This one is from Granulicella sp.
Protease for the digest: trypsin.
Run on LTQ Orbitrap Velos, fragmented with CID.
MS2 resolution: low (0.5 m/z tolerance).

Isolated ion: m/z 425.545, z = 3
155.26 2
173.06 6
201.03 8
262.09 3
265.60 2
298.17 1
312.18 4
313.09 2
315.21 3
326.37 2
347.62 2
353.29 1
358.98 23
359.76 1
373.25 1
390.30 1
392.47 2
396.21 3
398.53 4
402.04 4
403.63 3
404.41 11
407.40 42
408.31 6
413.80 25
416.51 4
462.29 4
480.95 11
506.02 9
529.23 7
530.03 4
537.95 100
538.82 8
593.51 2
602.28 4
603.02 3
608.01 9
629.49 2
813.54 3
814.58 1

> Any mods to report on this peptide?
Yes, the peptide bears oxidation on M4.

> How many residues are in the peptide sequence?
It contains 11 residues.

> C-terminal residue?
It is arginine (R).

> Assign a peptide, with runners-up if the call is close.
{"AENM(ox)PADNIKR": 0.99}

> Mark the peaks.
173.06 a2; 201.03 b2; 315.21 b3; 358.98 y6++; 407.40 y7++; 416.51 y3; 462.29 b4; 480.95 y8++; 537.95 y9++; 813.54 y7; 814.58 y7 iso1

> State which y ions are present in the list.
y3, y6, y7, y8 and y9.

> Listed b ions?
b2, b3 and b4.